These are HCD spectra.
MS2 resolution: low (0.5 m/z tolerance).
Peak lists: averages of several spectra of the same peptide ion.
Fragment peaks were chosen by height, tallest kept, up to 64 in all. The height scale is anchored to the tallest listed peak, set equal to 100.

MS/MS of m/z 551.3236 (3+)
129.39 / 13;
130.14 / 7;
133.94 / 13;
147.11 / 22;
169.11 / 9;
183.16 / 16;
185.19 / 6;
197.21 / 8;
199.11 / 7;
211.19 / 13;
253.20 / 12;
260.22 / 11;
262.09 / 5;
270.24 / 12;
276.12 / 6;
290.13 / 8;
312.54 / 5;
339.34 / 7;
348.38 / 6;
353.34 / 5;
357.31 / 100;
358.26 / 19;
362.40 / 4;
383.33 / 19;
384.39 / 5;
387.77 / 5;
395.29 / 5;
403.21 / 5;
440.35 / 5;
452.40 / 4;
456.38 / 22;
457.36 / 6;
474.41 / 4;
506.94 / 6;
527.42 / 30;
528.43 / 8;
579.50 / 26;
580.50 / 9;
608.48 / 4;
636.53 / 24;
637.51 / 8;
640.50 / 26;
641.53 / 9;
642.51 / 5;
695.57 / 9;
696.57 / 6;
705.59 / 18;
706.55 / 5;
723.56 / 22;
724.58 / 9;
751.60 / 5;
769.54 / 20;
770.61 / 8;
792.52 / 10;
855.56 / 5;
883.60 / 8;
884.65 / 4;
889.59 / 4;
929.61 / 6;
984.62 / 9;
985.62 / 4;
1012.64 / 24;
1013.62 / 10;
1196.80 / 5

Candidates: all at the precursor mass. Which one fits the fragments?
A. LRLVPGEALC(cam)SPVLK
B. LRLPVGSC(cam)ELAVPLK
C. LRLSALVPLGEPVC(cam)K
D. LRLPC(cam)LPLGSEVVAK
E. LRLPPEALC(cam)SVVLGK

LRLPVGSC(cam)ELAVPLK, choice B. Tally of matched b and y ions: 12 for A, 21 for B, 4 for C, 7 for D and 7 for E.

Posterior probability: 99%
Matched peaks:
130.14,y1-NH3
147.11,y1
253.20,b2-NH3
260.22,y2
270.24,b2
290.13,b5 2+
339.34,y3-H2O
353.34,b7-H2O 2+
357.31,y3
358.26,y3 M+1
362.40,b7 2+
383.33,b3
384.39,b3 M+1
452.40,a4
456.38,y4
457.36,y4 M+1
506.94,b9 2+
527.42,y5
528.43,y5 M+1
579.50,b5
580.50,b5 M+1
608.48,a6
636.53,b6
637.51,b6 M+1
640.50,y6
641.53,y6 M+1
723.56,b7
724.58,b7 M+1
751.60,y7-H2O
769.54,y7
770.61,y7 M+1
883.60,b8
884.65,b8 M+1
929.61,y8
1012.64,b9
1013.62,b9 M+1
1196.80,b11